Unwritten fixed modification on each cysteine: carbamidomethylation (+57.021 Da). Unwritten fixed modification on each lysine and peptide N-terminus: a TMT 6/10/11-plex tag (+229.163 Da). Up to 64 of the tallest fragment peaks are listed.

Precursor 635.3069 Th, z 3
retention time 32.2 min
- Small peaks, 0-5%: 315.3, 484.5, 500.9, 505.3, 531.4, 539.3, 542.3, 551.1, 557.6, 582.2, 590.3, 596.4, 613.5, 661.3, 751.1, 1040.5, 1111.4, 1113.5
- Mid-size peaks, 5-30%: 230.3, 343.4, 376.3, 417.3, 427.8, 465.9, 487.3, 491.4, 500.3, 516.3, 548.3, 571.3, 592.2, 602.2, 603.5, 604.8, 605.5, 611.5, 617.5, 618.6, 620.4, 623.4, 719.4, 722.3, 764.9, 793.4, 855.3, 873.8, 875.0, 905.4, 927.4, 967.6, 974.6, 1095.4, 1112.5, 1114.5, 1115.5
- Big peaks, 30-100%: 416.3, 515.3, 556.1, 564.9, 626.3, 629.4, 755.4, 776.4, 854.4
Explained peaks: 629.4 (precursor-H2O³⁺) | 564.9 (y8²⁺) | 776.4 (b5) | 556.1 (b8²⁺ or y8-H2O²⁺) | 500.3 (y7²⁺) | 974.6 (b7) | 376.3 (y1) | 592.2 (b9²⁺) | 465.9 (y6²⁺) | 793.4 (y5) | 764.9 (b12²⁺) | 905.4 (b6) | 491.4 (b2 or y7-H2O²⁺) | 620.4 (b10²⁺) | 722.3 (y4) | 487.3 (y2-H2O) | 661.3 (b4) | 590.3 (b3) | 505.3 (y2)
Shortlist:
1. TCVADES[Dehydrated]HAGCEK (fairly confident)
Modifications: dehydration on S7 | Calculated monoisotopic mass: 1902.8970 Da | Error: +1.0 ppm | Intensity explained: 31% | Bonds covered: 10 of 12 | Residues the ladder does not order: T1-V3

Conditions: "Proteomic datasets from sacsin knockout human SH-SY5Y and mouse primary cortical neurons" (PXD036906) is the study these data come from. Sample: Mus musculus. The protein sample was treated with trypsin for digestion. Frag. method: CID. Fragment tolerance: 0.5 m/z.